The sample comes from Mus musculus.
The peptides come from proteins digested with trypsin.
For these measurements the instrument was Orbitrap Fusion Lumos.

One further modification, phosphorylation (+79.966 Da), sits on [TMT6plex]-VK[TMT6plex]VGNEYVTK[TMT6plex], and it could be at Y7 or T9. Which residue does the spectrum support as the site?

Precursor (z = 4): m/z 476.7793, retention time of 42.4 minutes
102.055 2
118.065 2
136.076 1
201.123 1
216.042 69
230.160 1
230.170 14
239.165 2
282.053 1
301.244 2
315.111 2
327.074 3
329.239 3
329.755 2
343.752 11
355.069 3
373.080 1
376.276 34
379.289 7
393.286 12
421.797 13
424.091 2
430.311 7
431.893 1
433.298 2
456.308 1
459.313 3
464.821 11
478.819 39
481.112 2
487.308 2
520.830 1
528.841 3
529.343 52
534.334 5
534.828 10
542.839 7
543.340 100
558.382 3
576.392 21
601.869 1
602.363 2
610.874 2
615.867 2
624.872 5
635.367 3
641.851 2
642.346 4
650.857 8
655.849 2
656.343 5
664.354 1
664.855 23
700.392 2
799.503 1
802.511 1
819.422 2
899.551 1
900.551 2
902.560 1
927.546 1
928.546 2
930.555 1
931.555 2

Supporting ion data: y2 2+ at 239.165, y3 at 576.392 and b7 2+ at 664.855. Fit: Y7, not T9. [TMT6plex]-VK[TMT6plex]VGNEY[Phospho]VTK[TMT6plex], with Y7 as the site.

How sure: highly likely, 90%
Competing matches: [TMT6plex]-VK[TMT6plex]VGNEYVT[Phospho]K[TMT6plex] [less likely, 5%]
Interpreted peaks, taking the likeliest candidate:
imm(E) 102.055
imm(Y) 136.076
internal-VT 201.123
imm(Y(ph)) 216.042
y2-H2O 2+ 230.160
whole tag 230.170
y2 2+ 239.165
a1 301.244
b1 329.239
b2 2+ 343.752
internal-EY[Phospho]-H2O 355.069
internal-EY[Phospho] 373.080
y1 376.276
b3 2+ 393.286
b4 2+ 421.797
y2-H2O 459.313
b5 2+ 478.819
b6-H2O 2+ 534.334
b6-NH3 2+ 534.828
b6 2+ 543.340
y3-H2O 558.382
y3 576.392
precursor 3+ 635.367
b7-H2O 2+ 655.849
b7-NH3 2+ 656.343
b7 2+ 664.855
y4 819.422